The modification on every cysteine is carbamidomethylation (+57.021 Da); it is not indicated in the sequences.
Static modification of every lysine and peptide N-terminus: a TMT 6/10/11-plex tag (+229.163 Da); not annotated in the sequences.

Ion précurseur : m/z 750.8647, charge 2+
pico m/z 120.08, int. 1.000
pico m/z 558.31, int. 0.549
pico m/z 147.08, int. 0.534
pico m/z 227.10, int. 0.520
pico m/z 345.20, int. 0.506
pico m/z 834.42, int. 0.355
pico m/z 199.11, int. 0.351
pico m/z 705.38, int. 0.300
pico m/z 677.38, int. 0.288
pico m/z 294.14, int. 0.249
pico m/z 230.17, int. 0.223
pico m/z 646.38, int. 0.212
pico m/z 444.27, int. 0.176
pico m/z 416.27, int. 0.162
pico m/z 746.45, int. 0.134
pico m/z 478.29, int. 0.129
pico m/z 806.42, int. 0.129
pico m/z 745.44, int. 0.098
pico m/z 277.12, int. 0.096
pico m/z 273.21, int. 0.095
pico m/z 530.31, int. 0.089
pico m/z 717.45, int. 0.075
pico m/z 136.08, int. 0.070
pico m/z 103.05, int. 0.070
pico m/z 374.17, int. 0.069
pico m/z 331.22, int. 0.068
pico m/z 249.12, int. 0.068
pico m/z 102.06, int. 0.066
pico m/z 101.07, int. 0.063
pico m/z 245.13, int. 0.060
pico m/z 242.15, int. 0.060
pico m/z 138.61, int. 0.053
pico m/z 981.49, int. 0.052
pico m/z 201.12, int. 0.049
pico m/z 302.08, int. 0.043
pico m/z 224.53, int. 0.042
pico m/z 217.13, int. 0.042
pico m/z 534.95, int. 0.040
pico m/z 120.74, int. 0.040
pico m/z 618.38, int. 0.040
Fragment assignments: 147.08 (y_1) | 294.14 (y_2) | 345.20 (b_1) | 444.27 (b_2) | 558.31 (b_3) | 705.38 (b_4) | 834.42 (b_5) | 981.49 (b_6) | 277.12 (y_2-NH3) | 416.27 (a_2) | 530.31 (a_3) | 677.38 (a_4) | 806.42 (a_5) | 199.11 (internal-PE-CO) | 217.13 (internal-FP-CO) | 227.10 (internal-PE) | 245.13 (internal-FP) | 374.17 (internal-EFP) | 101.07 (imm. Q) | 102.06 (imm. E) | 120.08 (imm. F) | 230.17 (tag ion)
Potential peptides: {"DVNFEFPEFQ": "almost certain, 99%"}
Mass error: +0.9 ppm
Explained intensity: 81%
Backbone bonds with an ion: 8 of 9
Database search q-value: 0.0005
Protein match: Small ribosomal subunit protein eS7 (RPS7, P62081)
Location: 184-193
Taxon: Homo sapiens
Termini: one end was not made by the enzyme

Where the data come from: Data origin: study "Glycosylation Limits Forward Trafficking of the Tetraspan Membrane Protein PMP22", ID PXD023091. The origin of the sample is Homo sapiens. Recorded for this sample: strain: HEK293; material: cell lysate; treatment: anti-myc co-immunoprecipitation (PMP22 bait); extract: anti-myc immunoprecipitate; method: TMT 6-plex, MudPIT LC-MS/MS. The proteins underwent trypsin digestion. The fragments were produced by HCD.